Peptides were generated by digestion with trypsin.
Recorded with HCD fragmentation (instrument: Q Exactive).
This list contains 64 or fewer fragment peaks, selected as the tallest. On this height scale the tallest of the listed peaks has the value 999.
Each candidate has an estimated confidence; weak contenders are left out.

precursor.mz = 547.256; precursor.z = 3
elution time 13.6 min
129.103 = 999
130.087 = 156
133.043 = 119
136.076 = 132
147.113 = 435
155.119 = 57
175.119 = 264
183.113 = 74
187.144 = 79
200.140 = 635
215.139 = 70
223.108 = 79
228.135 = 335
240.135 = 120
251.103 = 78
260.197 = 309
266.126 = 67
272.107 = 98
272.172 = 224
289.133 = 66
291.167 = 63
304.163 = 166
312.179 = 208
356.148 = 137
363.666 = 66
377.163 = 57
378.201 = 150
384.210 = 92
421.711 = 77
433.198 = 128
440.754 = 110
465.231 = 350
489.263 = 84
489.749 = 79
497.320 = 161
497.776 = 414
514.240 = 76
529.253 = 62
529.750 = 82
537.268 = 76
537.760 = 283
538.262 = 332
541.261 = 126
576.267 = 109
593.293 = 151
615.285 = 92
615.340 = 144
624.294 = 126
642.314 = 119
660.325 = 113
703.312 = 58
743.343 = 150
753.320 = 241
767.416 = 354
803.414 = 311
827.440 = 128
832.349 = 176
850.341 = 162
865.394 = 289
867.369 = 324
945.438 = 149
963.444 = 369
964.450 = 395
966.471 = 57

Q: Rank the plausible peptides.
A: EKETATLNC(+57.02)QSSGSK
ID confidence: 0.99

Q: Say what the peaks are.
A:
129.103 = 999 y1-H2O
130.087 = 156 y1-NH3
133.043 = 119 imm C(cam)
136.076 = 132 ?
147.113 = 435 y1
155.119 = 57 ?
175.119 = 264 ?
183.113 = 74 ?
187.144 = 79 ?
200.140 = 635 ?
215.139 = 70 ?
223.108 = 79 ?
228.135 = 335 ?
240.135 = 120 b2-H2O
251.103 = 78 ?
260.197 = 309 ?
266.126 = 67 ?
272.107 = 98 ?
272.172 = 224 ?
289.133 = 66 ?
291.167 = 63 y3
304.163 = 166 ?
312.179 = 208 ?
356.148 = 137 ?
363.666 = 66 ?
377.163 = 57 y7++
378.201 = 150 y4
384.210 = 92 ?
421.711 = 77 ?
433.198 = 128 ?
440.754 = 110 ?
465.231 = 350 y5
489.263 = 84 ?
489.749 = 79 ?
497.320 = 161 ?
497.776 = 414 ?
514.240 = 76 ?
529.253 = 62 ?
529.750 = 82 ?
537.268 = 76 ?
537.760 = 283 ?
538.262 = 332 ?
541.261 = 126 y10++
576.267 = 109 y6-NH3
593.293 = 151 y6
615.285 = 92 ?
615.340 = 144 ?
624.294 = 126 ?
642.314 = 119 b6-H2O
660.325 = 113 b6
703.312 = 58 ?
743.343 = 150 ?
753.320 = 241 y7
767.416 = 354 ?
803.414 = 311 ?
827.440 = 128 ?
832.349 = 176 ?
850.341 = 162 y8-NH3
865.394 = 289 ?
867.369 = 324 y8
945.438 = 149 ?
963.444 = 369 ?
964.450 = 395 ?
966.471 = 57 ?

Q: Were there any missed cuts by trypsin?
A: 1, on the C-terminal side of K2.

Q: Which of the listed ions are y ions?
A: y1, y3, y4, y5, y6, y7, y8 and y10.